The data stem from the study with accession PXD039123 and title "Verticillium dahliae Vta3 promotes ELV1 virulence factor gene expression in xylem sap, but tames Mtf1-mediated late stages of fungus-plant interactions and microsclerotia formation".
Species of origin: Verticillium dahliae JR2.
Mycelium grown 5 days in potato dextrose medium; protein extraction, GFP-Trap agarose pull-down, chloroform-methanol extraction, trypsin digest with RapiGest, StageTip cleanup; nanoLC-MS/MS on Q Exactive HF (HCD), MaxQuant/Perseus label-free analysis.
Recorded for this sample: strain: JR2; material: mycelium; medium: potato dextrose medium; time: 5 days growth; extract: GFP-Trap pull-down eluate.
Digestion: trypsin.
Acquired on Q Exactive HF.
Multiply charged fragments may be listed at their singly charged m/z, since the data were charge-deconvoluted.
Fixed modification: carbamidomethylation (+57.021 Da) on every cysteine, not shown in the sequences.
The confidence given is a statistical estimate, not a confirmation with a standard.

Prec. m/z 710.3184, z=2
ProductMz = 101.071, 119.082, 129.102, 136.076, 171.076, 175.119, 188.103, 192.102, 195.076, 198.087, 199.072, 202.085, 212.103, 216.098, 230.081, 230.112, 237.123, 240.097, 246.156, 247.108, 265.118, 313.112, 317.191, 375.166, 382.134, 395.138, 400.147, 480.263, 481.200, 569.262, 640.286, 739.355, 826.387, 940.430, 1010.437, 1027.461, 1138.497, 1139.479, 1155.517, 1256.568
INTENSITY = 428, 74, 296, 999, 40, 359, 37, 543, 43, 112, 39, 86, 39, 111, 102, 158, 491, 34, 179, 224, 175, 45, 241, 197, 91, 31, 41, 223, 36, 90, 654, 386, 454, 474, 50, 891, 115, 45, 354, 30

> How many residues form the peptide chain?
12 amino acid residues.

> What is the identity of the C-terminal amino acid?
R = arginine.

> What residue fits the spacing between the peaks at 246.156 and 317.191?
Gap 71.035: alanine (A), residue mass 71.037.

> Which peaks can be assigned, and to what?
y1 = 175.119 | y2 = 246.156 | y3 = 317.191 | y5 = 640.286 | y6 = 739.355 | y7 = 826.387 | y8 = 940.430 | y9 = 1027.461 | y10 = 1155.517 | y11 = 1256.568 | b2 = 265.118 | y9-NH3 = 1010.437 | y10-NH3 = 1138.497 | y10-H2O^2 = 569.262 | b2-H2O = 247.108 | b3-H2O = 375.166 | a2 = 237.123 | internal-QS-CO = 188.103 | internal-QS-H2O = 198.087 | internal-TQ-H2O = 212.103 | internal-QS = 216.098 | internal-TQ = 230.112 | internal-CYA = 395.138 | immonium Q = 101.071 | immonium Y = 136.076

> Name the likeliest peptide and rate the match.
YTQSNSVCYAAR 99%

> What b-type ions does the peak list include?
b2.